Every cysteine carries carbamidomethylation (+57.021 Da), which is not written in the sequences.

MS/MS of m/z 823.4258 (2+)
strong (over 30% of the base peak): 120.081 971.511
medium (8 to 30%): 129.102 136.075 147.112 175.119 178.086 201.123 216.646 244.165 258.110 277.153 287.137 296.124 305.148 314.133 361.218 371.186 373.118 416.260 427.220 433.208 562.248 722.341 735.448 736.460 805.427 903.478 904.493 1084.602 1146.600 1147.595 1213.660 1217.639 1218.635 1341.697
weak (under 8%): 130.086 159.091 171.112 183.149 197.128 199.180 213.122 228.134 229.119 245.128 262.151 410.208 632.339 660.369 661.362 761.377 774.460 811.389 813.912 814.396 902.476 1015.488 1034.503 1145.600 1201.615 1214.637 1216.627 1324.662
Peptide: [Acetyl]-YVQELPLETDGALR, high, 85%
PTMs: acetylation on the N-terminus | Calculated monoisotopic mass: 1644.8359 Da | Precursor mass error: +0.7 ppm | Share of listed intensity explained: 38% | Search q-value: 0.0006 | Protein: von Willebrand factor A domain-containing protein 5A (Vwa5a, Q99KC8) | Position in protein: 129-142 | Species: Mus musculus | Stretches of unproven order: Y1-V2, P6-L7, T9-D10, G11-L13
Fragment matches:
971.511  y9
562.248  b4
277.153  a2
136.075  Imm-Y
433.208  b3
416.260  y4
178.086  a1
175.119  y1
1084.602  y10
287.137  b2-H2O
305.148  b2
1341.697  y12
761.377  y7
632.339  y6
1324.662  y12-NH3

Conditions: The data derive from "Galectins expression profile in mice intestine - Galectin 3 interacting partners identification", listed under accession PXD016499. The sample comes from Mus musculus. Sample details: strain: C57BL/6; material: jejunum enterocytes. Protease used: trypsin. Precursors were fragmented using HCD.